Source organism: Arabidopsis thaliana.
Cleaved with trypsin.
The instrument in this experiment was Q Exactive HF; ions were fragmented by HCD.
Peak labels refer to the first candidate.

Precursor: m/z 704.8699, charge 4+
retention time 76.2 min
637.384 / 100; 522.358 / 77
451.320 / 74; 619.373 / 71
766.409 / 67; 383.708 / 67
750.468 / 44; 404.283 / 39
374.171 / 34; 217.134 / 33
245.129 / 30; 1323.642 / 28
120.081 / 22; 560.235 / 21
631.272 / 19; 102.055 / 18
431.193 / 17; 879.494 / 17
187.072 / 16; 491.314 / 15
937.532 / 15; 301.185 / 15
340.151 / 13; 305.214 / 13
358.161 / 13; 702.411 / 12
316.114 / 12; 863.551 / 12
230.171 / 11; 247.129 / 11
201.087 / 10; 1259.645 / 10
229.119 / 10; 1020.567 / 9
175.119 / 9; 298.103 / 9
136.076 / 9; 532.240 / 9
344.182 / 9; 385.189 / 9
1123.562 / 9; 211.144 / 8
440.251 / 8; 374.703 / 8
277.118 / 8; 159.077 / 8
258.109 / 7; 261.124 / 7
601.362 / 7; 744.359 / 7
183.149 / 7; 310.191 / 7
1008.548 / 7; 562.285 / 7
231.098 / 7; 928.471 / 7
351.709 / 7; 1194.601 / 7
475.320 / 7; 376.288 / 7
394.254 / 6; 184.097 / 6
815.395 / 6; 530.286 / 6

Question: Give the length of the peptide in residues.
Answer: Peptide length = 20 residues.

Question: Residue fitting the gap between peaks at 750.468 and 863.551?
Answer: The difference is 113.083, which corresponds to leucine or isoleucine (L/I), residue mass 113.084.

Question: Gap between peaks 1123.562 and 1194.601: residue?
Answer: It works out to 71.039, which fits alanine (A) (residue mass 71.037).

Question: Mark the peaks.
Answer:
y1 +K[TMTpro]: 451.32
y2 +A: 522.36
y3 +D: 637.38
y4 +L: 750.47
y5 +L: 863.55
b1 +[TMTpro]-V: 404.28
b2 +S: 491.31
b3 +Q: 619.37
b4 +M[Oxidation]: 766.41
b5 +I: 879.49
b7 +ED: 1123.56
b8 +A: 1194.60
b9 +E: 1323.64
y3-H2O^2+: 310.19
b3-H2O: 601.36
b4-CH4SO: 702.41
b9-CH4SO: 1259.65
a1: 376.29
int(DA-CO): 159.08
int(DA): 187.07
int(AE): 201.09
int(PF-CO): 217.13
int(LD): 229.12
int(PF): 245.13
int(GEA): 258.11
int(M[Oxidation]I): 261.12
int(FE): 277.12
int(EDA-H2O): 298.10
int(EDA): 316.11
int(IED-H2O): 340.15
int(IED): 358.16
int(EPF): 374.17
int(PFEG): 431.19
int(PFEGE): 560.24
int(PFEGEA): 631.27
imm E: 102.06
imm F: 120.08
whole tag: 305.21

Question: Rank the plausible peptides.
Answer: [TMTpro]-VSQM[Oxidation]IEDAEPFEGEALLDAK[TMTpro] 99%

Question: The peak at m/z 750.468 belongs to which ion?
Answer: The identity of the m/z 750.468 peak is y4: the last 4 residues (LDAK), charge 1+.

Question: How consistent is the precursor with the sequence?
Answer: Theoretical m/z 704.8684; mass error +2.1 ppm.

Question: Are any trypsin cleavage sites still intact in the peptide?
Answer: The peptide contains none.

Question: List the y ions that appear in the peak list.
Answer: y1, y2, y3, y4 and y5.